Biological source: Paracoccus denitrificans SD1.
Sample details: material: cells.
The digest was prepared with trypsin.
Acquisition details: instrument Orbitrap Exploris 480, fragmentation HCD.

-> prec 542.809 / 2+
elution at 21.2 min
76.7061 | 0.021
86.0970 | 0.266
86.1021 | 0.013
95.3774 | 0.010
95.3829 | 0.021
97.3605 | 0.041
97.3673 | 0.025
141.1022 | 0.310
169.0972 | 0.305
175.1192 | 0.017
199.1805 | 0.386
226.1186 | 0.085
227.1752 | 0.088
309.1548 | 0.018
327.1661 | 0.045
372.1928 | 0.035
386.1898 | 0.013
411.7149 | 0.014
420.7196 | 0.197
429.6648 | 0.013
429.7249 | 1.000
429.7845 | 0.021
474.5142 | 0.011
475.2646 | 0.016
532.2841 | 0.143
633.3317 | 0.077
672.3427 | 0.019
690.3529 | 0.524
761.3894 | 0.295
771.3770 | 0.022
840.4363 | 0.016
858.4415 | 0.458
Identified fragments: 86.0970 [immonium L/I]; 141.1022 [internal PA-CO]; 169.0972 [internal PA]; 175.1192 [y1]; 199.1805 [a2]; 226.1186 [internal PAG]; 227.1752 [b2]; 327.1661 [internal PAGT]; 372.1928 [y9-H2O^2]; 420.7196 [y10-H2O^2]; 429.7249 [y10^2]; 475.2646 [y5]; 532.2841 [y6]; 633.3317 [y7]; 672.3427 [y8-H2O]; 690.3529 [y8]; 761.3894 [y9]; 840.4363 [y10-H2O]; 858.4415 [y10]
Best match: LIPAGTGGATAR
Confidence: 99%
Modified residues: none | Formula: C46H81N15O15 | Monoisotopic mass: 1083.6037 Da | Matched intensity: 95% | Bonds covered: 7 of 11 | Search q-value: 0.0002 | Protein match: DNA-directed RNA polymerase subunit beta' (rpoC, A1B017) | Measured neutral mass: 1083.603 Da